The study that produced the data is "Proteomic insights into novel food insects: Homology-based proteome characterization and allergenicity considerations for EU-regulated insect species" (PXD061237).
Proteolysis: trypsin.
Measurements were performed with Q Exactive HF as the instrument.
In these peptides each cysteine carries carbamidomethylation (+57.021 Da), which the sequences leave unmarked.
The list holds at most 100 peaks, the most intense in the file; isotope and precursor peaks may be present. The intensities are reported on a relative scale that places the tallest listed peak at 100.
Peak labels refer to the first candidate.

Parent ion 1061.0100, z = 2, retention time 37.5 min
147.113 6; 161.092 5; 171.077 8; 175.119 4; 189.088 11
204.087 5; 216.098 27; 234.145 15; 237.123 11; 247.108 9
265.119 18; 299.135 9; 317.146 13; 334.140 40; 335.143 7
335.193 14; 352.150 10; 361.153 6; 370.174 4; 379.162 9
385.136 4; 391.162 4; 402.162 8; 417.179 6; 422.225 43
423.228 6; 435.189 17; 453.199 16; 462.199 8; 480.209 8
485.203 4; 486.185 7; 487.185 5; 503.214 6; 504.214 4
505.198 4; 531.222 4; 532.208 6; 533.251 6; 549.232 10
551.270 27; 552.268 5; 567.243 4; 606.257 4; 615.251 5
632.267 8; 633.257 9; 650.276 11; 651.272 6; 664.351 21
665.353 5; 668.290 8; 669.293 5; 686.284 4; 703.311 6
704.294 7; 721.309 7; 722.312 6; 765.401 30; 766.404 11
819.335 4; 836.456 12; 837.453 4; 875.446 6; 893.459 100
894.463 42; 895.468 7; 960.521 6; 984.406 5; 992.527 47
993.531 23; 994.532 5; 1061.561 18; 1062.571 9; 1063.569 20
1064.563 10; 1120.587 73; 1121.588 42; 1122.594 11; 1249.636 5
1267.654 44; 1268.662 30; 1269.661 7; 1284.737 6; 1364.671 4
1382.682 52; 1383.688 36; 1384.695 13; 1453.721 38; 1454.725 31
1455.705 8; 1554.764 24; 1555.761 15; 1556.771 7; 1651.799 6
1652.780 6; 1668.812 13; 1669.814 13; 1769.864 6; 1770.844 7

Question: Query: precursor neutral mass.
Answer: 2120.005 Da, where the mass equals 2 times (m/z − 1.00728).

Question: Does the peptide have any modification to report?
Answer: Negative.

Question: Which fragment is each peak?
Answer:
147.113,y1
161.092,a2
171.077,b2-H2O
189.088,b2
216.098,int(TN)
234.145,y2
237.123,int(TY-CO)
247.108,int(TY-H2O)
265.119,int(TY)
299.135,int(TNT-H2O)
317.146,int(TNT)
334.140,b3-H2O
335.143,b3-H2O isotope
335.193,y3
352.150,b3
361.153,int(YTN-H2O)
379.162,int(YTN)
391.162,int(ADFG)
402.162,int(NTAD)
422.225,y4
423.228,y4 isotope
435.189,b4-H2O
453.199,b4
480.209,int(TYTN)
549.232,b5-H2O
551.270,y5
552.268,y5 isotope
567.243,b5
650.276,b6-H2O
664.351,y6
665.353,y6 isotope
668.290,b6
669.293,b6 isotope
765.401,y7
766.404,y7 isotope
875.446,y9-H2O
893.459,y9
894.463,y9 isotope
895.468,y9 2nd isotope
992.527,y10
993.531,y10 isotope
994.532,y10 2nd isotope
1063.569,y11
1120.587,y12
1121.588,y12 isotope
1122.594,y12 2nd isotope
1249.636,y13-H2O
1267.654,y13
1268.662,y13 isotope
1269.661,y13 2nd isotope
1364.671,y14-H2O
1382.682,y14
1383.688,y14 isotope
1384.695,y14 2nd isotope
1453.721,y15
1454.725,y15 isotope
1554.764,y16
1555.761,y16 isotope
1556.771,y16 2nd isotope
1651.799,y17-NH3
1668.812,y17
1669.814,y17 isotope
1769.864,y18

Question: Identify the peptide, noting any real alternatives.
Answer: STYTNTADFGAVGATLESTSK - 99%

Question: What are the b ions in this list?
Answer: b2, b3, b4, b5 and b6.

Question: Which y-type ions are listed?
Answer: y1, y2, y3, y4, y5, y6, y7, y9, y10, y11, y12, y13, y14, y15, y16, y17 and y18.